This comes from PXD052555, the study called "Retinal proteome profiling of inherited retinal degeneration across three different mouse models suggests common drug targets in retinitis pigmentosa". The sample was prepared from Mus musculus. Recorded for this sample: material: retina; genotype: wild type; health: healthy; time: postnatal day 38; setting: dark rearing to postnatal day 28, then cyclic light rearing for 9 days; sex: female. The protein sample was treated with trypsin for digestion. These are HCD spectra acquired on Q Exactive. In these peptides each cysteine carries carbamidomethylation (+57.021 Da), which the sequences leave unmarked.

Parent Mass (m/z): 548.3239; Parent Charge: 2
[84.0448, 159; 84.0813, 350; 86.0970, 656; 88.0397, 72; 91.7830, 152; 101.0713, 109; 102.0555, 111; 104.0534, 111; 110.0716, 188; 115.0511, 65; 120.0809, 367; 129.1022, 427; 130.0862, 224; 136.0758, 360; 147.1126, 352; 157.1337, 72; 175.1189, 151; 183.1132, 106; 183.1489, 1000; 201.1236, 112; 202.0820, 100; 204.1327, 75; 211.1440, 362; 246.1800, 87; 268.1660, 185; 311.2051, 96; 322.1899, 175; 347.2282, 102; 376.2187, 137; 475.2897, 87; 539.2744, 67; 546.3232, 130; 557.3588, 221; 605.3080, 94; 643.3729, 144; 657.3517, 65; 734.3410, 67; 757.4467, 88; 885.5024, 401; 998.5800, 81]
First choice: PLGAAEPITVK - 99%
Modifications: none
Monoisotopic mass: 1094.6336 Da
Mass error: -0.3 ppm
Matched intensity: 64%
Protein's organism: Mus musculus
Neutral mass: 1094.633 Da
Order not shown by the fragments: A5-E6, P7-I8
Assignments: 84.0448 = imm(E-18), 84.0813 = imm(K-17), 86.0970 = imm(L/I), 102.0555 = imm(E), 129.1022 = y1-18, 130.0862 = y1-17, 147.1126 = y1, 183.1132 = int TV-18, 183.1489 = a2, 201.1236 = int TV, 211.1440 = b2, 246.1800 = y2, 268.1660 = b3, 347.2282 = y3, 539.2744 = b6, 557.3588 = y5, 757.4467 = y7, 885.5024 = y9, 998.5800 = y10